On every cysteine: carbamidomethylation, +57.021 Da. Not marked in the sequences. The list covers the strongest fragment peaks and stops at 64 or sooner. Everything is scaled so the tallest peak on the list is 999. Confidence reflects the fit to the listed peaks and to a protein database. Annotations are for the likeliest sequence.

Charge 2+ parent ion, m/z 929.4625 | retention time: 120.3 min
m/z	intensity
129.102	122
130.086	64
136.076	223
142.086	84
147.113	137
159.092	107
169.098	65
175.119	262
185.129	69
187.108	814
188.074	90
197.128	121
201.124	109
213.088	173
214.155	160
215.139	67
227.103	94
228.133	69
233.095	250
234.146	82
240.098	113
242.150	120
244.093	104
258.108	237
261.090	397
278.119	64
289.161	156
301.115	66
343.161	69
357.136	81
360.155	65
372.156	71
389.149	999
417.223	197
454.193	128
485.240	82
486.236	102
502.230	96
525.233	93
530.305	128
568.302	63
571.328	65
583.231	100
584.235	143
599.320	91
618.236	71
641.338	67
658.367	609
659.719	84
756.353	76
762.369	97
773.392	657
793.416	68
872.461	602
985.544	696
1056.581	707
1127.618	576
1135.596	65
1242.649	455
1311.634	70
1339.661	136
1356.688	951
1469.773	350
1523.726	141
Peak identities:
y1 +R	175.119
y2 +N	289.161
y3 +Q	417.223
y4 +L	530.305
y5 +Q	658.367
y6 +D	773.392
y7 +V	872.461
y8 +L	985.544
y9 +A	1056.581
y10 +A	1127.618
y11 +D	1242.649
y12 +N	1356.688
y13 +I	1469.773
b2 +ME	261.090
b3 +Q	389.149
b4 +I	502.230
y5-NH3	641.338
y12-NH3	1339.661
a2	233.095
int AL	185.129
int QI-CO	214.155
int IN	228.133
int EQ-H2O	240.098
int QI	242.150
int DQ	244.093
int EQ	258.108
int NDA	301.115
int IND	343.161
Interpretation: MEQINDAALVDQLQNR (confident)
PTMs: none; Molecular formula: C76H128N24O28S; Cleavages seen: 14 of 15; Neutral mass: 1856.910 Da; Residues the ladder does not order: M1-E2

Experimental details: The study covers Caenorhabditis elegans and Homo sapiens. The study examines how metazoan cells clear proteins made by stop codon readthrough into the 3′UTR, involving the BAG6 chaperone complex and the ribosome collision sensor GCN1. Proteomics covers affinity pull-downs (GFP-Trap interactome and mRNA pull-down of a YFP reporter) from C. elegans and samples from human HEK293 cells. Peptides were generated by digestion with trypsin. Recorded with HCD fragmentation (instrument: Q Exactive HF).